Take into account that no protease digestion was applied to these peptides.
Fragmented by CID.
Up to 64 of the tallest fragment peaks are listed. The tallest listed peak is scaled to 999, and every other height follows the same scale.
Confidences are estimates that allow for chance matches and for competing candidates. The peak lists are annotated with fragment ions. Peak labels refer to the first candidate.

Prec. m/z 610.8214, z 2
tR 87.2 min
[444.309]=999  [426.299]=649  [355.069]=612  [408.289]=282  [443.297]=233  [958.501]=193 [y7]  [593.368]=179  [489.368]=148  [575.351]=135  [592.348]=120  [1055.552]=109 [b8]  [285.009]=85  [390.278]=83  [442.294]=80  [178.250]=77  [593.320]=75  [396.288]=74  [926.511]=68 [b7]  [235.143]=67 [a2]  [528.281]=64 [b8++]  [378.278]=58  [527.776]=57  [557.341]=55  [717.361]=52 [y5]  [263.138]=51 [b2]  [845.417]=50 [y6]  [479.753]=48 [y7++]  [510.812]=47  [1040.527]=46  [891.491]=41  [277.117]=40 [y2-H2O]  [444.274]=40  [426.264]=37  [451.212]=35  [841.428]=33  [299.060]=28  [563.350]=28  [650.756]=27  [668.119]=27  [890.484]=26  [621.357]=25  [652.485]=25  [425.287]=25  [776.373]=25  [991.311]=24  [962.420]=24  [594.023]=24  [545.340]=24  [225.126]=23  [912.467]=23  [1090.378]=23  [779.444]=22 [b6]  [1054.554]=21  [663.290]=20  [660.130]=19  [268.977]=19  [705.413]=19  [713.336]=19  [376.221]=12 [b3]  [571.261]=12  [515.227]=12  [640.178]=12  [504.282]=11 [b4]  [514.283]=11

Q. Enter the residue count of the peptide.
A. Residues: 9.

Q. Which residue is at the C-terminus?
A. F = phenylalanine.

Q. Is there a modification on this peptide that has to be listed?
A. No, there is none to report.

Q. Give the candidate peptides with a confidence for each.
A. YVIQKFFEF
Reliability: 99%